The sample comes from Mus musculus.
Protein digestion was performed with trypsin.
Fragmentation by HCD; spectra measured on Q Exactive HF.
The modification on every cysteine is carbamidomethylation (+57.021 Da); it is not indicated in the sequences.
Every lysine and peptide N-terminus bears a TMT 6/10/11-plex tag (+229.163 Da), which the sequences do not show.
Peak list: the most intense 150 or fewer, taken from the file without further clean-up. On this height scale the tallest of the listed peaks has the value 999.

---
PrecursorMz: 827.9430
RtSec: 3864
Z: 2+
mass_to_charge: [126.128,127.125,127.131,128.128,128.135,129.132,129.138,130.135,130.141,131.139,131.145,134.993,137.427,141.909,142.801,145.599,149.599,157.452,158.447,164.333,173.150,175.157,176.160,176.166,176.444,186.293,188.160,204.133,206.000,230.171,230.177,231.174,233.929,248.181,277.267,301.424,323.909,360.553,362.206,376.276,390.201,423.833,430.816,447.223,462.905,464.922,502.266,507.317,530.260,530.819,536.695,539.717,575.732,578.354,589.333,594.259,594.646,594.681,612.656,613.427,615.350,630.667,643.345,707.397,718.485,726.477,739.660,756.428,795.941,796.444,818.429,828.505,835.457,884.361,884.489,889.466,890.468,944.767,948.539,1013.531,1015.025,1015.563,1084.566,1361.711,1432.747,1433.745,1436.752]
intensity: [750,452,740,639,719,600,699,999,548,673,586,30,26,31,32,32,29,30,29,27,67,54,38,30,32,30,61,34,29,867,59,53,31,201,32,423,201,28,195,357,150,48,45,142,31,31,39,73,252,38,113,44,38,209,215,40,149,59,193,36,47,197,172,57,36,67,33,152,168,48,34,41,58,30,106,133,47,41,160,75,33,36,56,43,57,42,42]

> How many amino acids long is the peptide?
10 residues long.

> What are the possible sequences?
CGM[+15.9949]ILQEAMK
Est. probability: 0.99

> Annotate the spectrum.
126.128  reporter
127.125  reporter
127.131  reporter
128.128  reporter
128.135  reporter
129.132  reporter
129.138  reporter
130.135  reporter
130.141  reporter
131.139  reporter
131.145  reporter
230.171  tag ion
231.174  tag ion isotope
362.206  a_1
376.276  y_1
390.201  b_1
447.223  b_2
507.317  y_2
530.260  b_3-CH4SO
578.354  y_3
594.259  b_3
643.345  b_4-CH4SO
707.397  y_4
756.428  b_5-CH4SO
795.941  parent-CH4SO²⁺
796.444  parent-CH4SO²⁺ isotope
818.429  y_5-NH3
835.457  y_5
884.489  b_6-CH4SO
948.539  y_6
1013.531  b_7-CH4SO
1084.566  b_8-CH4SO

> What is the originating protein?
Phosphatidylinositol 4-kinase alpha (Pi4ka, E9Q3L2), residues 1064 to 1073.

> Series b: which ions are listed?
b1, b2 and b3.

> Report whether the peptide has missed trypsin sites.
It has none.

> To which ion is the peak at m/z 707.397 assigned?
The peak at m/z 707.397 belongs to y_4, i.e. the last 4 residues (EAMK), charge 1+.